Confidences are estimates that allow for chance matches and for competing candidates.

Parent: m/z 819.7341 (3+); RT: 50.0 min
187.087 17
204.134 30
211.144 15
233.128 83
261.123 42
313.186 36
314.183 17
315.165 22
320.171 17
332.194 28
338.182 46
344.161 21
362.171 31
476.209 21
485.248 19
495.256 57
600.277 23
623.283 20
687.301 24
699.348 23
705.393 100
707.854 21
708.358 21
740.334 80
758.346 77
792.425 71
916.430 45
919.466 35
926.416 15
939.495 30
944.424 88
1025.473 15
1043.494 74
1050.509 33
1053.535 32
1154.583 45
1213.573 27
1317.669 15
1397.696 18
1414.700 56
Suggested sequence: SIHFDSAWVPYTNFSPIYQGK
Confidence in the match: 0.99
Alternative assignments: none
Modifications: none
Formula: C117H161N27O32
Mass error: +0.2 ppm
Intensity explained: 82%
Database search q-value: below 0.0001
Explained peaks: 705.39 = y6 | 944.42 = b8 | 233.13 = internal-PY-CO | 740.33 = b7-H2O | 758.35 = b7 | 1043.49 = b9 | 792.43 = y7 | 495.26 = y4 | 1414.70 = y12 | 338.18 = b3 | 916.43 = b16-H2O++ | 1154.58 = y10 | 261.12 = internal-PY | 1053.54 = y9 | 362.17 = internal-PYT | 939.50 = y8 | 204.13 = y2 | 332.19 = y3 | 600.28 = b5 | 315.17 = y3-NH3 | 708.36 = y12++ iso1 | 344.16 = b6++ | 707.85 = y12++ | 623.28 = internal-PYTNF | 485.25 = b4 | 314.18 = y3-H2O | 320.17 = b3-H2O | 926.42 = b8-H2O | 211.14 = internal-PI
Probably mixed in: AIQLYMGSMADAVIR (2+), giving 313.19 = b3 | 919.47 = y9 | 1050.51 = y10 | 1213.57 = y11

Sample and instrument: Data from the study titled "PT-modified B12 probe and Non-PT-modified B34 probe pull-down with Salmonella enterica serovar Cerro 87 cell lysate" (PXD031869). The sample under study is from Salmonella enterica subsp. enterica serovar Cerro. Pull-down of proteins from Salmonella enterica serovar Cerro 87 lysate using biotinylated DNA probes with or without phosphorothioate (PT) modification. The design compares proteins bound to the PT-modified probe (B12) with those bound to the non-PT probe (B34), which has the same sequence. Experimental condition: strain: Cerro 87; material: cell lysate pull-down; medium: LB; treatment: PT-modified DNA probe B12 pull-down. The digesting enzyme was trypsin. Run on Q Exactive.